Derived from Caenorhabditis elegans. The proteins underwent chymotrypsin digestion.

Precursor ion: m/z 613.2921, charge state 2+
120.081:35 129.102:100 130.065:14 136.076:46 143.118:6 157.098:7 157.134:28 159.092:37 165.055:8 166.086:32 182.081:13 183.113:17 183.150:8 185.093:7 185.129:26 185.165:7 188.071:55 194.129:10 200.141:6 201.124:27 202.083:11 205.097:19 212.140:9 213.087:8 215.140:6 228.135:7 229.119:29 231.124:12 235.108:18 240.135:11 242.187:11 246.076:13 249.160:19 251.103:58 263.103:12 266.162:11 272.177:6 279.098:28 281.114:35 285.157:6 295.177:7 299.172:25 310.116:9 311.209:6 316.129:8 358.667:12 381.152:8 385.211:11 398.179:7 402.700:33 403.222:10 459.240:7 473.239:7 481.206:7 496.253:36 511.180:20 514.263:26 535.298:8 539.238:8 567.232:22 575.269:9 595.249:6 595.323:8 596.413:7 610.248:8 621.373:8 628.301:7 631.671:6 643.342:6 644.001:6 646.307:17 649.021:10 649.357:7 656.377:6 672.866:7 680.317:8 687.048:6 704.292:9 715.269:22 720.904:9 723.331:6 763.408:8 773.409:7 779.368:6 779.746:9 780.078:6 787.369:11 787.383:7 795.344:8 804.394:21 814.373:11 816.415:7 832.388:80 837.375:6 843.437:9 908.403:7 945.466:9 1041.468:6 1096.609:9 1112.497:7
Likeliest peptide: KHHGDAWIDF [secure]
Modifications: none; Formula: C57H76N16O15; Calculated mass: 1224.5676 Da; Mass error: +1.7 ppm; Matched intensity: 24%; Cleavages seen: 7 of 9; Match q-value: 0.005; Source protein: Reticulon-like protein (ret-1, G5EDI2); Residues: 3088-3097; Protein's organism: Caenorhabditis elegans; Measured neutral mass: 1224.570 Da
Interpreted peaks: immonium F (120.081), immonium W (159.092), y1 (166.086), y2-H2O (263.103), b2 (266.162), y2 (281.114), internal HGD (310.116), internal HGDA (381.152), b3-H2O (385.211), b3 (403.222), b8++ (473.239), b5 (575.269), b6-H2O (628.301), b6 (646.307), a7 (804.394), b7-H2O (814.373), b7 (832.388), b8 (945.466)